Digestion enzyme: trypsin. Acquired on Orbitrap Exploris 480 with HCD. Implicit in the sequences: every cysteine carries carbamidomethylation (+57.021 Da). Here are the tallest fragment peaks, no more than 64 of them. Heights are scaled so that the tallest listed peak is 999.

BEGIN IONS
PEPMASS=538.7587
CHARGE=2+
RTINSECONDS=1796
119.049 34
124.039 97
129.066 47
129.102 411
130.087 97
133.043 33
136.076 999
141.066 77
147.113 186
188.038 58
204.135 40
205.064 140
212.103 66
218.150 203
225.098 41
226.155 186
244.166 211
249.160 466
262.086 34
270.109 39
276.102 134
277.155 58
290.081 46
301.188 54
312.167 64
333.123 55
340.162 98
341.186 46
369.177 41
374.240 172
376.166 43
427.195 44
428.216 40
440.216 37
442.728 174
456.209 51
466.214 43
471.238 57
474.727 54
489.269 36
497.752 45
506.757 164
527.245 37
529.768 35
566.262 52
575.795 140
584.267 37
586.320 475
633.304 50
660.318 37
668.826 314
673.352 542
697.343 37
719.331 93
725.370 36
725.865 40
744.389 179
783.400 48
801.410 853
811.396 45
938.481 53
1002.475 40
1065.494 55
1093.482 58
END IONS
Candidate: AGM(+15.99)GASPDGVAK [0.90]
PTMs: oxidation on M3; Formula: C43H73N13O17S; Intensity explained: 51%; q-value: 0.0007; Precursor neutral mass: 1075.503 Da; Residues whose order the peaks leave open: A1-G2, G9-V10
What each peak is: 129.066: b2; 129.102: y1-H2O; 130.087: y1-NH3; 147.113: y1; 212.103: b3-CH4SO; 218.150: y2; 262.086: GM(+15.99)G internal; 270.109: PDG internal; 276.102: b3; 333.123: b4; 340.162: b5-CH4SO; 369.177: PDGV internal; 374.240: y4; 427.195: b6-CH4SO; 440.216: PDGVA internal; 442.728: y10-CH4SO 2+; 466.214: y10-NH3 2+; 474.727: y10 2+; 489.269: y5; 506.757: parent-CH4SO 2+; 586.320: y6; 673.352: y7; 744.389: y8; 783.400: y9-H2O; 801.410: y9